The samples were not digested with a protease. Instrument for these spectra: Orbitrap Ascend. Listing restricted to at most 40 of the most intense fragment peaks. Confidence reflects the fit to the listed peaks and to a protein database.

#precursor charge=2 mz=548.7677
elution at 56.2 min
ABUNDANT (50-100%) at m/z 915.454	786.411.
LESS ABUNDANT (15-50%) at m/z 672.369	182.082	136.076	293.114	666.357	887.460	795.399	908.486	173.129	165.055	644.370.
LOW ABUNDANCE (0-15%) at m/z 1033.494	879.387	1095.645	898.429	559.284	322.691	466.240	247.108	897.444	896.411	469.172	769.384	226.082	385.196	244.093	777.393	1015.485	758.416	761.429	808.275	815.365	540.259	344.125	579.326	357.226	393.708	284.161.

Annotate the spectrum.
182.082 y1 +Y; 896.411 y7; 357.226 b3 +SIR; 559.284 b5 +DS; 672.369 b6 +L; 786.411 b7 +N; 393.708 b7(2+); 915.454 b8 +E; 293.114 y2-H2O; 879.387 y7-NH3; 769.384 b7-NH3; 385.196 b7-NH3(2+); 897.444 b8-H2O; 898.429 b8-NH3; 173.129 a2; 644.370 a6; 758.416 a7; 887.460 a8; 540.259 p-NH3(2+); 226.082 int. NE-H2O; 244.093 int. NE; 136.076 Y immonium

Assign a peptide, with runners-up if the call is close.
SIRDSLNEY (0.99)